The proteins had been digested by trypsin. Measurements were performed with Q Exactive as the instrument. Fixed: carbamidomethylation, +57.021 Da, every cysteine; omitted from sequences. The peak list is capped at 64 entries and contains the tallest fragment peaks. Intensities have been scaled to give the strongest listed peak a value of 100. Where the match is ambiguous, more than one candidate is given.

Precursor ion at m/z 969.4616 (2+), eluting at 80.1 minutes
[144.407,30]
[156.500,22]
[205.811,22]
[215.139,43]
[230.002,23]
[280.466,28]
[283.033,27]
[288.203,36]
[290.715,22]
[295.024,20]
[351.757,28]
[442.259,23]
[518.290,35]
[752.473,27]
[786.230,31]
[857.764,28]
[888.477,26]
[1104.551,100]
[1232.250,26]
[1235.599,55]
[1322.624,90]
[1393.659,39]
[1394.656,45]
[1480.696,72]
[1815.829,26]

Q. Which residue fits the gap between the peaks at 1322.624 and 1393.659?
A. Difference 71.035, in line with alanine (A) (residue mass 71.037).

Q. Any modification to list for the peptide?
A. Nope.

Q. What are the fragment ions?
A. 215.14: b2; 288.20: y2; 518.29: y4; 888.48: y7; 1104.55: y9; 1235.60: y10; 1322.62: y11; 1393.66: y12; 1394.66: y12 isotope; 1480.70: y13

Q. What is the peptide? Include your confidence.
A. LTDQSASMSEEQLTELR (secure)

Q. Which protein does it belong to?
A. Spermatogenesis-associated serine-rich protein 2-like (spats2, A0A671U430), residues 304 to 320.